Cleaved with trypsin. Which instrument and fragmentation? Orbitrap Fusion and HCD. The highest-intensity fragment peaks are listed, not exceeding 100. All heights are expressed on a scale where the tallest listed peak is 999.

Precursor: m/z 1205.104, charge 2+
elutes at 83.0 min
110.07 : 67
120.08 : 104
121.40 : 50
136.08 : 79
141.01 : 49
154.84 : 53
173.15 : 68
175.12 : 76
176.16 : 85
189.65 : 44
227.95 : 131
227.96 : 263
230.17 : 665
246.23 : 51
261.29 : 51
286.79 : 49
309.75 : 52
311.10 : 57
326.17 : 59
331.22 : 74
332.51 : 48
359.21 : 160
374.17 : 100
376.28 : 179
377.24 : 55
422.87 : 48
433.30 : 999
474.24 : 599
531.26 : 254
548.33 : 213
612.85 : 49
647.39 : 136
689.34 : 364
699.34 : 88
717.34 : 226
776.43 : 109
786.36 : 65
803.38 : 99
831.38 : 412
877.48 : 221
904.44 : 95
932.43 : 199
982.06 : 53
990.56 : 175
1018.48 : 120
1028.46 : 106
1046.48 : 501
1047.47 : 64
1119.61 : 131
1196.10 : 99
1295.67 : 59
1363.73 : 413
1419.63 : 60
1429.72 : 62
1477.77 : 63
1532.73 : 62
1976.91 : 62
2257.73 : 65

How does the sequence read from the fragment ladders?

The 2+ precursor at m/z 1205.104 corresponds to a neutral mass of 2408.193 Da.

The y series is read from the C-terminus and starts from water plus a proton (19.018):
y1 376.28: +357.26 = K(+229.16)
y2 433.30: +57.02 = G
y3 548.33: +115.03 = D
y4 647.39: +99.06 = V
y5 776.43: +129.04 = E
y6 877.48: +101.05 = T
y7 990.56: +113.08 = L/I
y8 1119.61: +129.05 = E
y10 1363.73: +244.12 = a mass that would fit F + P, or L/I + M
y11 1477.77: +114.04 = N
MH+ minus the last y ion: 931.43 = an open gap

b series, read from the N-terminus, starting from a proton (1.007):
b1 359.21: +358.20 = E with the terminal +229.16
b2 474.24: +115.03 = D
b3 531.26: +57.02 = G
b4 717.34: +186.08 = W
b5 831.38: +114.04 = N
b6 932.43: +101.05 = T
b7 1046.48: +114.05 = N
b 1419.63: +373.15 = an open gap
b 1532.73: +113.10 = L/I
b 1976.91: +444.18 = an open gap
Subtracting water and the last b ion from MH+: 414.28 = a mass that would fit G + K(+229.16)

Reading, N- to C-terminus: [TMT6plex]-EDGWNTN[gap 244.12]ELTEVDGK[TMT6plex] (unresolved stretches are given as masses). L stands for leucine or isoleucine, which have the same mass.

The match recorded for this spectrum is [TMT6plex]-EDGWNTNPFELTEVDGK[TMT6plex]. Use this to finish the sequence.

- PF: calculated 244.121, observed 244.12
The whole peptide comes to 2408.190 Da, against 2408.193 measured.

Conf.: very high, 99%
Annotated peaks: 120.08 -> imm. F, 230.17 -> intact tag, 331.22 -> a1, 359.21 -> b1, 374.17 -> internal PFE, 376.28 -> y1, 433.30 -> y2, 474.24 -> b2, 531.26 -> b3, 548.33 -> y3, 647.39 -> y4, 689.34 -> a4, 717.34 -> b4, 776.43 -> y5, 803.38 -> a5, 831.38 -> b5, 877.48 -> y6, 904.44 -> a6, 932.43 -> b6, 990.56 -> y7, 1018.48 -> a7, 1028.46 -> b7-H2O, 1046.48 -> b7, 1119.61 -> y8, 1196.10 -> parent-H2O(2+), 1363.73 -> y10, 1419.63 -> b10, 1477.77 -> y11, 1532.73 -> b11, 1976.91 -> b15